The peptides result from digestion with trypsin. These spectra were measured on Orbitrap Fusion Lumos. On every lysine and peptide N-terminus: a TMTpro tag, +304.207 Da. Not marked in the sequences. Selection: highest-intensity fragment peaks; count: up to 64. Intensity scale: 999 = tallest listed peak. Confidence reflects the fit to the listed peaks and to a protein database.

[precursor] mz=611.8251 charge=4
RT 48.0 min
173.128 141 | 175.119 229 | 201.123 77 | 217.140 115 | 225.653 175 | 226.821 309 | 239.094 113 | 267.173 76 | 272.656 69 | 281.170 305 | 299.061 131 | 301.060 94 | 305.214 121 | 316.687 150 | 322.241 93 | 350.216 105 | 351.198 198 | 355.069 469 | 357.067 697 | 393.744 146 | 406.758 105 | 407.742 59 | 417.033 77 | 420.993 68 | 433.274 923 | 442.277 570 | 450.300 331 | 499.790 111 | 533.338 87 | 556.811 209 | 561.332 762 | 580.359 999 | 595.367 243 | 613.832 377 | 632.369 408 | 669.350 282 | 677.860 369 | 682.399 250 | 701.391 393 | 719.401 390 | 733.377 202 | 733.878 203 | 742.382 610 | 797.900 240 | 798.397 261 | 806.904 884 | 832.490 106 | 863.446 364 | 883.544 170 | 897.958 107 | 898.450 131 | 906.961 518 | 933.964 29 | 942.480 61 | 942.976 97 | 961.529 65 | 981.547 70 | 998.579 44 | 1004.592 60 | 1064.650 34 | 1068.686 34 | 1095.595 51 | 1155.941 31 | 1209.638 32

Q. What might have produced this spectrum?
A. {"QQASLEEQNNDALSPAIRR": 0.99}

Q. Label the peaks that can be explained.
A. b1 433.274 | y14^2 806.904 | b2 561.332 | y13^2 742.382 | y8^2 442.277 | y16^2 906.961 | b3 632.369 | b4-H2O 701.391 | b4 719.401 | y11^2 613.832 | y12^2 677.860 | y15^2 863.446 | y12-NH3^2 669.350 | y14-NH3^2 798.397 | y6-NH3 682.399 | y5-NH3 595.367 | y14-H2O^2 797.900 | y1 175.119 | y10^2 556.811 | y13-H2O^2 13C 733.878 | y13-H2O^2 733.377 | y8 883.544 | internal SL-CO 173.128 | y16-NH3^2 898.450 | tag ion 305.214 | y9^2 499.790 | y16-H2O^2 897.958 | b5 832.490 | y6^2 350.216 | y7^2 406.758 | y17^2 13C 942.976 | a2 533.338 | internal SL 201.123 | y9-NH3 981.547 | b6 961.529 | y17^2 942.480 | y10-NH3 1095.595 | y9 998.579 | y11-NH3 1209.638 | y17-NH3^2 933.964

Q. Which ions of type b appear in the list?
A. b1, b2, b3, b4, b5 and b6.

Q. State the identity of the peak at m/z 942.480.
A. The ion y17^2 gives the peak at m/z 942.480; it corresponds to the last 17 residues (ASLEEQNNDALSPAIRR), charge 2+.

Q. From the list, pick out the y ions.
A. y1, y6, y7, y8, y9, y10, y11, y12, y13, y14, y15, y16 and y17.